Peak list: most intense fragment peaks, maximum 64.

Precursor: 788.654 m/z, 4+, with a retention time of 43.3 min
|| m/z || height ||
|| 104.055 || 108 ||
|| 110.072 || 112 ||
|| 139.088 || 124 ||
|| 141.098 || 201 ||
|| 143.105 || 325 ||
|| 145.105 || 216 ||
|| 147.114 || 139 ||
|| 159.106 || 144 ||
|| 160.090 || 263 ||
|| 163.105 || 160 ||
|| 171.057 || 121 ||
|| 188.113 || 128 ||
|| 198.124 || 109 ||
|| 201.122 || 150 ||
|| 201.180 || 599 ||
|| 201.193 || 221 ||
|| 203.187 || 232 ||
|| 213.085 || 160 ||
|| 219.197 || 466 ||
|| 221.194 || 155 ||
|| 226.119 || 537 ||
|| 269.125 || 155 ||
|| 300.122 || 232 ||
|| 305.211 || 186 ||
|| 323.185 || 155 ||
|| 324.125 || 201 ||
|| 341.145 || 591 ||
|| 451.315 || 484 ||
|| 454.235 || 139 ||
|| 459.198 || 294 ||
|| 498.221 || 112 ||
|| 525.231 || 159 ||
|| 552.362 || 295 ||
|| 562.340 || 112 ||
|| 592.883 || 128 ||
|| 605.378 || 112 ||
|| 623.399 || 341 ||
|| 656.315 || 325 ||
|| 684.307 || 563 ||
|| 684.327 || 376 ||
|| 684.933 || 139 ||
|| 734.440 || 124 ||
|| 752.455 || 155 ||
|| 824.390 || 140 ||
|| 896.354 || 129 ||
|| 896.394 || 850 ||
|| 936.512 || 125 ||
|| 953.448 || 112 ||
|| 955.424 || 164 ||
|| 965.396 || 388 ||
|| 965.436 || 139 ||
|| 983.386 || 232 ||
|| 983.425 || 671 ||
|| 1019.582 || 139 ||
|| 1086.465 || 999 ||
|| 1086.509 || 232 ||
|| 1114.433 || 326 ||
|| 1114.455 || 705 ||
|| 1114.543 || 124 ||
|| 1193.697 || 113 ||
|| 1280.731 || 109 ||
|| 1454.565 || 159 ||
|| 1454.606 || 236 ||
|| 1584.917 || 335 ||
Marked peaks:
- y1 +K(itraq8), 451.315
- y2 +T, 552.362
- y3 +A, 623.399
- y4 +E, 752.455
- y5++ +K(itraq8), 592.883
- y7++ +AL, 684.933
- y9 +SE, 1584.917
- y13++, 1019.582
- b3 +(ac)-MER, 459.198
- b5 +PQ, 684.307
- b7 +PD, 896.394
- b8 +S, 983.425
- b9 +M, 1114.455
- b12 +PQD, 1454.606
- y3-H2O, 605.378
- y4-H2O, 734.440
- b8-H2O, 965.396
- a5, 656.315
- a8, 955.424
- a9, 1086.465
- int. QPD, 341.145
- int. PQPDS, 525.231
- M immonium, 104.055
- whole tag, 305.211
Rank 1: (ac)-MERPQPDSMPQDLSEALK(itraq8)EATK(itraq8)
Probability: 99%
Modifications: acetylation on the N-terminus, an iTRAQ 8-plex tag on K18 and an iTRAQ 8-plex tag on K22; Formula: C120[13C]14H223N35[15N]2O45S2; Matched intensity: 52%; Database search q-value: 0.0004; Source protein: Heme oxygenase 1 (Hmox1, P14901); Protein's organism: Mus musculus; Neutral mass: 3150.587 Da; Order not shown by the fragments: M1-R3, P4-Q5, P6-D7, P10-D12, S14-E15, A16-L17

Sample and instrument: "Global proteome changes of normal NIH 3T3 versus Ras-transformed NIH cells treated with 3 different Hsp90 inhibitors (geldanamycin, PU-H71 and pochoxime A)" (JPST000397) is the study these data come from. Biological source: Mus musculus. Experimental condition: material: cultured fibroblast cells; time: 24 h treatment; medium: DMEM with 10% fetal bovine serum; mixed in run: normal NIH-3T3 and Ras-transformed NIH-3T3 cells treated with vehicle (DMSO), geldanamycin, PU-H71 or pochoxime A. Proteins were subjected to digestion with trypsin. The data come from TripleTOF 5600.